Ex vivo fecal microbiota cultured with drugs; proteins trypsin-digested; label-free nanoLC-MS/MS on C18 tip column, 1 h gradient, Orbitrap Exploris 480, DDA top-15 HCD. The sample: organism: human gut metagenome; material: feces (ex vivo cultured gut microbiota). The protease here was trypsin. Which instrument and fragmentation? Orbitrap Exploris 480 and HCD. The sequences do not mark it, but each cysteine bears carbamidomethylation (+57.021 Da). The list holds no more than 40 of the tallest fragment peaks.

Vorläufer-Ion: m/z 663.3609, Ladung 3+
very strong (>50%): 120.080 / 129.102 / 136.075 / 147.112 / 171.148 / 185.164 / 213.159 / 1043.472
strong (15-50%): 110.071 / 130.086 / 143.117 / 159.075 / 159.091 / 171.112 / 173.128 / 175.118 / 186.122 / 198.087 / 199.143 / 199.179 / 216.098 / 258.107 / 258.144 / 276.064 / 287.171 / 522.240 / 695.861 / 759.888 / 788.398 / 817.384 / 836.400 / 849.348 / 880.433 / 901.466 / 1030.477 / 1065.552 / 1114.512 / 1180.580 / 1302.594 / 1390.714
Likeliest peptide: VVSAIGAPIDGKGEIAYAEK
Confidence in the match: probable, 90%
Lower-ranked matches: none found
Elemental formula: C89H146N22O29
Precursor mass error: -0.9 ppm
Intensity explained: 40%
Observed mass: 1987.061 Da
Peak assignments: 129.102 (y1-H2O), 130.086 (y1-NH3), 136.075 (imm(Y)), 147.112 (y1), 171.148 (a2), 199.143 (b2), 258.144 (y2-H2O), 695.861 (y13++), 759.888 (y15++), 880.433 (y8), 1065.552 (y10), 1180.580 (y11), 1390.714 (y13)